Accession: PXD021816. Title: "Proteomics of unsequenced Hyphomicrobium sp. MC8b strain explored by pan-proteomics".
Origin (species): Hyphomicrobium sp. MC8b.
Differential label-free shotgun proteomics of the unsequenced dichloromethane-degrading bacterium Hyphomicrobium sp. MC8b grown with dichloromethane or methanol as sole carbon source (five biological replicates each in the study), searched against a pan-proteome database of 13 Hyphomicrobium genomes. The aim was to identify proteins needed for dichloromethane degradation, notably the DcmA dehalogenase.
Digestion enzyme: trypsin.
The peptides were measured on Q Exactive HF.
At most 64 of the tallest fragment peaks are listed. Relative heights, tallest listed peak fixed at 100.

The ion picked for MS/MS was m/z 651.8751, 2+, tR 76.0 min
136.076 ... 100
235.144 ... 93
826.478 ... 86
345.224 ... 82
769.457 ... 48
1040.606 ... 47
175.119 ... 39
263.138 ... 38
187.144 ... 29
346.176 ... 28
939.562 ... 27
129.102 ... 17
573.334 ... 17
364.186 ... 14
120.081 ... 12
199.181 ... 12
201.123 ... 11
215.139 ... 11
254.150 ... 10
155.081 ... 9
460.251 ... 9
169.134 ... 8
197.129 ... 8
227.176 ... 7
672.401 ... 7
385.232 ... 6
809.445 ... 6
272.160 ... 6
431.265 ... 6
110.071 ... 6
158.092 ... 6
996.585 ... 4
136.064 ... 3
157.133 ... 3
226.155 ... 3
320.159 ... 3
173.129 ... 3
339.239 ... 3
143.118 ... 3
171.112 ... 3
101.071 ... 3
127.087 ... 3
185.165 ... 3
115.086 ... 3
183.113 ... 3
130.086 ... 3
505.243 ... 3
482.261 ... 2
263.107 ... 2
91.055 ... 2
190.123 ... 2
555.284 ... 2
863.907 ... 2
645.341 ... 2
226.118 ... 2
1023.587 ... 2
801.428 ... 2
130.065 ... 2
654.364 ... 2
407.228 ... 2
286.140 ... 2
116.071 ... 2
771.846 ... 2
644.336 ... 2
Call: YVTIGPLVDGLR (0.95)
Chemical formula: C60H99N15O17; Calculated mass: 1301.7343 Da; Explained intensity: 83%; Bonds covered: 8 of 11; Protein: RND family efflux transporter, MFP subunit (SAMN04488557_4173, A0A1I7NWV2); Residues: 390-401; Observed mass: 1301.736 Da; Stretches of unproven order: Y1-V2, L7-V8, G10-L11
Fragment matches: internal-GP-CO (127.087), Y immonium (136.076), internal-IG-CO (143.118), internal-GP (155.081), y1-NH3+ (158.092), internal-IG (171.112), internal-VT-CO (173.129), y1+ (175.119), internal-VT-H2O (183.113), internal-TI-CO (187.144), internal-TI-H2O (197.129), internal-VT (201.123), internal-TI (215.139), a2+ (235.144), internal-TIG-H2O (254.150), b2+ (263.138), internal-TIG (272.160), internal-DGL (286.140), y3+ (345.224), b3-H2O+ (346.176), b3+ (364.186), y7++ (385.232), y4+ (460.251), internal-PLVDG (482.261), y6+ (672.401), y7+ (769.457), y8-NH3+ (809.445), y8+ (826.478), y9+ (939.562), y10-NH3+ (1023.587), y10+ (1040.606)